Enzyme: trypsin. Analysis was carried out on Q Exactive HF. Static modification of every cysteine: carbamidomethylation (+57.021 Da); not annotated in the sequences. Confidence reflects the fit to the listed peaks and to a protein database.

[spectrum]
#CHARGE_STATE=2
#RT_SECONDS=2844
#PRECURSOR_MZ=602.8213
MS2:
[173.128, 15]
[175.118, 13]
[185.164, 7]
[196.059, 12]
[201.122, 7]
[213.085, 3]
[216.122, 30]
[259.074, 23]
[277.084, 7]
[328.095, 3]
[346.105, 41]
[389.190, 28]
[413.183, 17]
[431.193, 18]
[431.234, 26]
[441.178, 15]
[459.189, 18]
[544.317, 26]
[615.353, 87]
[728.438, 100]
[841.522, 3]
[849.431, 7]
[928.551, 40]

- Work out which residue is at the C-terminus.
  Arginine (R)

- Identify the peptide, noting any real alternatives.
  EM[+15.9949]SIIALAQGR, 0.99

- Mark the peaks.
  173.13 internal SI-CO, 175.12 y1, 201.12 internal SI, 213.09 b2-CH4SO, 259.07 b2-H2O, 277.08 b2, 346.11 b3-H2O, 431.23 y4, 459.19 b4-H2O, 544.32 y5, 615.35 y6, 728.44 y7, 841.52 y8, 928.55 y9

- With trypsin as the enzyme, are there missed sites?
  No missed cleavages.

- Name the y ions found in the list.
  y1, y4, y5, y6, y7, y8 and y9.

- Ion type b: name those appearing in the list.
  b2.

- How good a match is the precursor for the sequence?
  Using the theoretical m/z of 602.8214, one obtains an error of -0.1 ppm.